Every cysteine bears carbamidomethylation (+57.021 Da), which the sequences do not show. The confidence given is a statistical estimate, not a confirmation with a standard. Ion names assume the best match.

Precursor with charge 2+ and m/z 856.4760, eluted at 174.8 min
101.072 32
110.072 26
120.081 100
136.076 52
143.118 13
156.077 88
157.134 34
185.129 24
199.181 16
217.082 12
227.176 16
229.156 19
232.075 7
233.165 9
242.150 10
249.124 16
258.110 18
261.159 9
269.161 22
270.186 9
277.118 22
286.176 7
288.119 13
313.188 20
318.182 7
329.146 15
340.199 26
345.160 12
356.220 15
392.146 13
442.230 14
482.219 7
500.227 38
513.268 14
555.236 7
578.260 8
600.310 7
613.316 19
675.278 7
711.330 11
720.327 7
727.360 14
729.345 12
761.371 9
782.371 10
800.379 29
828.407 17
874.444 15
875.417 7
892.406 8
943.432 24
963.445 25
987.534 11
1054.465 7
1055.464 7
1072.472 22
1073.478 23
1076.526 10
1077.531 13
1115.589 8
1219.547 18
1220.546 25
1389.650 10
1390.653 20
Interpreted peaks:
  761.37 y6
  874.44 y7
  987.53 y8
  1115.59 y9
  227.18 b2
  356.22 b3
  613.32 y10-18^2
  199.18 a2
  101.07 Q immonium
Rank 1: LLELQQLLEEVQEK, probability 0.90
Molecular formula: C76H130N18O26 | Monoisotopic mass: 1710.9404 Da | Error: -1.7 ppm | Measured neutral mass: 1710.937 Da | Order not shown by the fragments: L4-Q5, E9-K14

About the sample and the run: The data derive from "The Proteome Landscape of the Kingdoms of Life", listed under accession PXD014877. Sample details: organism: Gallus gallus; fraction: high-pH fraction 7. enzyme=trypsin. Instrument = Q Exactive; fragmentation = HCD.